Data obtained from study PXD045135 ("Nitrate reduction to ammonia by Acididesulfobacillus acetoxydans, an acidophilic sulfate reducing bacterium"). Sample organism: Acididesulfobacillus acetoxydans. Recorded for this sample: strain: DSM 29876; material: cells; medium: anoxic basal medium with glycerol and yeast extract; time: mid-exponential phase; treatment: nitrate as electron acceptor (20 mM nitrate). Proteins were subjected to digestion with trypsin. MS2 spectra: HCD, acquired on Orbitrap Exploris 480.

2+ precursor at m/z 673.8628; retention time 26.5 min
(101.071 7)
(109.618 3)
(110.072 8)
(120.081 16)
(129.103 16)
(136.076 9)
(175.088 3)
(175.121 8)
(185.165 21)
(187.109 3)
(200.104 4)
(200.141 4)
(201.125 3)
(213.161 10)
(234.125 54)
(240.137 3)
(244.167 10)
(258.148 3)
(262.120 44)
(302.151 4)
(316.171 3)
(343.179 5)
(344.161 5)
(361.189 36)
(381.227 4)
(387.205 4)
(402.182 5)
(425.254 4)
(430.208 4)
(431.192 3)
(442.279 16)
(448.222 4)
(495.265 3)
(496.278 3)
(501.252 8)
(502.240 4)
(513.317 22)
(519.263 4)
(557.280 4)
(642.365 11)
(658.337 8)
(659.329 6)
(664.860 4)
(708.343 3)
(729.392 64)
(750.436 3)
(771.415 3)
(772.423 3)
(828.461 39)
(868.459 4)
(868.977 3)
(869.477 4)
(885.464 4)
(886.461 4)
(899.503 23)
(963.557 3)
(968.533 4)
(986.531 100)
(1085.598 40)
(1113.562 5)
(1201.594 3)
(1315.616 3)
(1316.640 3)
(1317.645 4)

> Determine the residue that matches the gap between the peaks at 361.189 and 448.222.
The residue matching the gap of 87.033 is serine (S), residue mass 87.032.

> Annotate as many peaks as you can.
175.12 y1 +R
442.28 y4 +PLG
513.32 y5 +A
642.37 y6 +E
729.39 y7 +S
828.46 y8 +V
899.50 y9 +A
986.53 y10 +S
1085.60 y11 +V
262.12 b2 +NF
361.19 b3 +V
448.22 b4 +S
519.26 b5 +A
425.25 y4-17
343.18 b3-18
344.16 b3-17
430.21 b4-18
431.19 b4-17
501.25 b5-18
234.13 a2
664.86 precursor-18^2
187.11 int VS
240.14 int VSA-18
258.15 int VSA
120.08 imm. F

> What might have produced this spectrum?
NFVSAVSEAPLGR - 99%
Probably co-isolated: IVVM(ox)KDGFIQQVDSPMNLYNHPK (4+, m/z 673.10): b2 213.16, y2 244.17, y3 381.23, y5 658.34, y6 771.42, y7 885.46, y9 1113.56, y11 1315.62